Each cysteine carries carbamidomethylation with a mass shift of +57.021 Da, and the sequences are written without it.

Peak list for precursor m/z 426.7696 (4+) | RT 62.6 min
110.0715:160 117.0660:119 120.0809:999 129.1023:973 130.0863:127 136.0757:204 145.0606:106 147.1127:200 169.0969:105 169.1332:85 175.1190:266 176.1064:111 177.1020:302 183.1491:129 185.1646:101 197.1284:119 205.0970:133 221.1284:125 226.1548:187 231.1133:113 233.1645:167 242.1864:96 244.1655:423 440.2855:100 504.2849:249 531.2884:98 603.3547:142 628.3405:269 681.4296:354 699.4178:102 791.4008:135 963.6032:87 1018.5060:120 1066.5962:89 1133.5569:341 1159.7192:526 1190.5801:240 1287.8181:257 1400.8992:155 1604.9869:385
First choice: VGFLKPVGPKPINLPK (confidence 99%)
PTMs: none
Precursor mass error: -0.3 ppm
Intensity explained: 60%
Bond coverage: 8 of 15
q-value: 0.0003
From protein: FYN-binding protein 1 (FYB1, O15117)
Location: 107-122
Protein's organism: Homo sapiens
Observed mass: 1703.049 Da
Order not shown by the fragments: G2-F3, P6-V7, G8-K10, P11-L14
Fragment assignments:
110.0715 160 n/a
117.0660 119 n/a
120.0809 999 imm. F
129.1023 973 a2
130.0863 127 y1-NH3
136.0757 204 n/a
145.0606 106 n/a
147.1127 200 y1
169.0969 105 n/a
169.1332 85 internal PV-CO
175.1190 266 n/a
176.1064 111 n/a
177.1020 302 internal GF-CO
183.1491 129 n/a
185.1646 101 n/a
197.1284 119 internal PV
205.0970 133 internal GF
221.1284 125 n/a
226.1548 187 y2-H2O
231.1133 113 n/a
233.1645 167 n/a
242.1864 96 internal LK
244.1655 423 y2
440.2855 100 n/a
504.2849 249 n/a
531.2884 98 n/a
603.3547 142 n/a
628.3405 269 n/a
681.4296 354 y6
699.4178 102 n/a
791.4008 135 n/a
963.6032 87 y9
1018.5060 120 n/a
1066.5962 89 n/a
1133.5569 341 n/a
1159.7192 526 y11
1190.5801 240 n/a
1287.8181 257 y12
1400.8992 155 y13
1604.9869 385 y15

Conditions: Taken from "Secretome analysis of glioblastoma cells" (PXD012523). Species: Homo sapiens. Sample details: strain: LN308 glioblastoma cell line; material: conditioned medium (secretome); medium: serum-free DMEM; extract: ethanol-precipitated proteins, tryptic digest. The enzyme used for digestion was trypsin. Mass spectrometer: Q Exactive.